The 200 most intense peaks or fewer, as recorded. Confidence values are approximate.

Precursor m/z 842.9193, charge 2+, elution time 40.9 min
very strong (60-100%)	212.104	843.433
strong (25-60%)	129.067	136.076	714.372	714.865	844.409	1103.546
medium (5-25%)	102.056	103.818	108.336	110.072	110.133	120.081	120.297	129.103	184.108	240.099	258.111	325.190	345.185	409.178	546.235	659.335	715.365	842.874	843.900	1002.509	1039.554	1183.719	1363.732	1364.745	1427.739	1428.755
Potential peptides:
* EQPNITTEILHM[+15.9949]DK [fairly high]
PTMs: oxidation on M12
Formula: C71H117N19O26S
Theoretical neutral mass: 1683.8138 Da
Precursor error: +6.1 ppm
Cleavages seen: 6 of 13
From protein: Ubiquinone biosynthesis protein COQ4, mitochondrial (COQ4, O13525)
Taxon: Saccharomyces cerevisiae
Precursor neutral mass: 1683.824 Da
What each peak is: 102.056 a1 | 110.072 H immonium | 129.103 y1-H2O | 240.099 b2-H2O | 258.111 b2 | 325.190 internal PNI | 409.178 y3 | 546.235 y4 | 659.335 y5 | 714.372 y12^2 | 1002.509 y8 | 1039.554 y9-CH4SO | 1103.546 y9 | 1363.732 y12-CH4SO | 1364.745 y12-CH4SO iso1 | 1427.739 y12 | 1428.755 y12 iso1

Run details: Species sampled: Saccharomyces cerevisiae. Recorded for this sample: material: mitochondria; genotype: wild type; method: Orbitrap Exploris 480, DDA positive mode. For digestion, trypsin was used. Fragmentation by HCD.